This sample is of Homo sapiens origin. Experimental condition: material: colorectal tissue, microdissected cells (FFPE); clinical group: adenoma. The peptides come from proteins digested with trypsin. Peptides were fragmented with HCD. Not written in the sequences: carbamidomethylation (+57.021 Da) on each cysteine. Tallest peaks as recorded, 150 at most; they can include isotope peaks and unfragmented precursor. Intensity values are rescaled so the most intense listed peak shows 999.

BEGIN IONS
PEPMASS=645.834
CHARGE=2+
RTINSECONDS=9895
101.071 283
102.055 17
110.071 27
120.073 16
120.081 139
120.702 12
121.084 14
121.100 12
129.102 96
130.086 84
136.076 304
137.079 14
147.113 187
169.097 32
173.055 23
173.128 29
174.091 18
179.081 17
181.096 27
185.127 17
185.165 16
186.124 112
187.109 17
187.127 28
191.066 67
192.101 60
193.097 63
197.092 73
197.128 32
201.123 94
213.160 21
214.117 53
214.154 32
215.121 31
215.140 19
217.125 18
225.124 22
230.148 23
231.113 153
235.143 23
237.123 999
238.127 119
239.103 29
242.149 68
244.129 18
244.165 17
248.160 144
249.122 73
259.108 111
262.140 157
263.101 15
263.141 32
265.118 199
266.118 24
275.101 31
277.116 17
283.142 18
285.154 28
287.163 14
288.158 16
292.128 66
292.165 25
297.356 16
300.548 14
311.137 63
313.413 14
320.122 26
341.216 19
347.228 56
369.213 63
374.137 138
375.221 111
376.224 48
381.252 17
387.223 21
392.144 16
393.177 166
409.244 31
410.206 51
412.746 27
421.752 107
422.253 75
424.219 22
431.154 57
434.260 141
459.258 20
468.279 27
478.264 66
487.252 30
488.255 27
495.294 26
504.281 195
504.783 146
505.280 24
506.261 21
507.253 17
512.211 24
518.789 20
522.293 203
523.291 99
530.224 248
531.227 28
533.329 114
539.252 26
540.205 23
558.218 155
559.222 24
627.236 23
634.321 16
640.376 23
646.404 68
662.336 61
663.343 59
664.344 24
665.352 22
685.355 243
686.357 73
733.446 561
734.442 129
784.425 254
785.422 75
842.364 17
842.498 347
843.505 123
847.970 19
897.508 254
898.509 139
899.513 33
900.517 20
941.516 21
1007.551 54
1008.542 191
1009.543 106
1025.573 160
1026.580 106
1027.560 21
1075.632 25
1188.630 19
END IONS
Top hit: TYQLVYFLDK as its M+1 isotope
Posterior probability: 0.90
Other contenders: none
Mods: none; Molecular formula: C63H92N12O17; Calculated monoisotopic mass: 1288.6703 Da; Share of listed intensity explained: 53%; Protein match: Aminopeptidase B (RNPEP, Q9H4A4); Protein positions: 532-541; Organism: Homo sapiens; Observed mass: 1289.653 Da (M+1 peak); Residues whose order the peaks leave open: none
Annotation: 101.071 = immonium Q; 120.081 = immonium F; 121.084 = immonium F iso1; 129.102 = y1-H2O; 130.086 = y1-NH3; 136.076 = immonium Y; 137.079 = immonium Y iso1; 147.113 = y1; 185.165 = internal LV-CO; 213.160 = internal LV; 214.154 = internal QL-CO; 235.143 = internal VY-CO; 237.123 = a2; 238.127 = a2 iso1; 242.149 = internal QL; 244.129 = y2-H2O; 262.140 = y2; 263.141 = internal VY; 265.118 = b2; 283.142 = internal YF-CO; 292.128 = internal YQ; 311.137 = internal YF; 341.216 = internal QLV; 375.221 = y3; 376.224 = internal LVY; 393.177 = b3; 410.206 = internal VYF; 478.264 = a4; 504.281 = y4-H2O; 505.280 = y4-H2O iso1; 506.261 = b4; 522.293 = y4; 523.291 = internal LVYF; 539.252 = internal YFLD; 685.355 = y5; 686.357 = y5 iso1; 784.425 = y6; 785.422 = y6 iso1; 897.508 = y7; 898.509 = y7 iso1; 899.513 = y7 iso2; 900.517 = y7 iso3; 1007.551 = y8-H2O; 1008.542 = y8-NH3; 1009.543 = y8-NH3 iso1; 1025.573 = y8; 1026.580 = y8 iso1; 1188.630 = y9